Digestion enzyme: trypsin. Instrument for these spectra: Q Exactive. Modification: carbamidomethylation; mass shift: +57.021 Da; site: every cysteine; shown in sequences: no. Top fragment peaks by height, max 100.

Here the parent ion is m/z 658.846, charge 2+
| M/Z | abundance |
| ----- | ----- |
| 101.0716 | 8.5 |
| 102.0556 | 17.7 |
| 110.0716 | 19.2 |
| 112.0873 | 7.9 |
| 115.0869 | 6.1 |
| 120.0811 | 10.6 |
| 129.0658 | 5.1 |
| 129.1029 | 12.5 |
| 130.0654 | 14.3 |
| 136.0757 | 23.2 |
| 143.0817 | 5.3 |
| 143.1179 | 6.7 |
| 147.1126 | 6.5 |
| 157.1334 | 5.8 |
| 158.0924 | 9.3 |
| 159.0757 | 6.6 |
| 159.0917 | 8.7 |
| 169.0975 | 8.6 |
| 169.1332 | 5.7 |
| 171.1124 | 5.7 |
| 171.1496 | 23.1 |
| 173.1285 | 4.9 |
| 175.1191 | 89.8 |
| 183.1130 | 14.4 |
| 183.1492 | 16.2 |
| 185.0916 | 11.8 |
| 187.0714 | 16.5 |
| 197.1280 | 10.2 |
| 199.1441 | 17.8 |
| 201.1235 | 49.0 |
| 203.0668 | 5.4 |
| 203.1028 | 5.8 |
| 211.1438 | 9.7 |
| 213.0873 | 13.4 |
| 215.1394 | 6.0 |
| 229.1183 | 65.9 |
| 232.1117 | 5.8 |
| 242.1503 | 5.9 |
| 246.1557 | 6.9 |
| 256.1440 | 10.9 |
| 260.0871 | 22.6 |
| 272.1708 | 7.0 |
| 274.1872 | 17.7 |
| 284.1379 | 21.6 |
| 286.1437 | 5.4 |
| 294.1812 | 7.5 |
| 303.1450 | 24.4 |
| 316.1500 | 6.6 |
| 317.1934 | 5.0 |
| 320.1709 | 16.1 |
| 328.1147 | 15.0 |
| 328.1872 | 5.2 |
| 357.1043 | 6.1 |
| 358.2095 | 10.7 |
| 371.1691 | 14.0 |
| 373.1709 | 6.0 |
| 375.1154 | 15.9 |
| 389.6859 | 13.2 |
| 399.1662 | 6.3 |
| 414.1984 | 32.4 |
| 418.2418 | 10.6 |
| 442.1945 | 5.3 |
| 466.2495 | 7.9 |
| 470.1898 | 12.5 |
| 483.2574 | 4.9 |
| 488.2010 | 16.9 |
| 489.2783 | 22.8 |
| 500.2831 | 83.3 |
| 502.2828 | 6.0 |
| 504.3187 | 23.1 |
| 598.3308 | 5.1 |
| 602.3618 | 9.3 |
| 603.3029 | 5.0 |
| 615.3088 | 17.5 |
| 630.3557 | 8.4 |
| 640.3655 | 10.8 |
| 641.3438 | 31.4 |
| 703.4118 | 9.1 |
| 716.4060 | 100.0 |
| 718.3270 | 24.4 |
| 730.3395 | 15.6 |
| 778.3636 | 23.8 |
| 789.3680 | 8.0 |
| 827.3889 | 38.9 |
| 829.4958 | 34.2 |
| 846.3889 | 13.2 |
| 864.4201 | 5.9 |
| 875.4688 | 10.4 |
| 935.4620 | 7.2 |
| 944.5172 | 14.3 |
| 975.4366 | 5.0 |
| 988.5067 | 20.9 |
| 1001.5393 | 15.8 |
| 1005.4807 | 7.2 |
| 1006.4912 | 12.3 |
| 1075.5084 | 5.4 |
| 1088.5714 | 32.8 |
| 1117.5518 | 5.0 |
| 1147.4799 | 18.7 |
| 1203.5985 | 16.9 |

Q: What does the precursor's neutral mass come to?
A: (m/z − 1.00728) × 2 = 1315.677 Da.

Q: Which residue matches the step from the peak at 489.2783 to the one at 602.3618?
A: They sit 113.0835 apart, and that matches leucine or isoleucine (L/I) (residue mass 113.0841).

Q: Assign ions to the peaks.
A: {"716.41": "y8", "175.12": "y1", "229.12": "b2", "201.12": "a2", "829.50": "y9", "1088.57": "y12", "489.28": "y5", "260.09": "int DSG", "488.20": "b5", "1203.60": "y13", "375.12": "int DSGD", "1001.54": "y11", "944.52": "y10", "470.19": "b5-H2O", "418.24": "y4", "602.36": "y6", "158.09": "y1-NH3", "112.09": "R-NH3 immonium", "246.16": "y2", "316.15": "b3", "373.17": "b4", "242.15": "int GLA", "317.19": "y3"}

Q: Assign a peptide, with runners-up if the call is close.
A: IDSGDLGGLATAAR 0.99
Apparently also in the isolation window: VEVNGDGAAPLFK [z=2] - y1 147.11, y2 294.18, b3 328.19, y4 504.32, y7 703.41, y9 875.47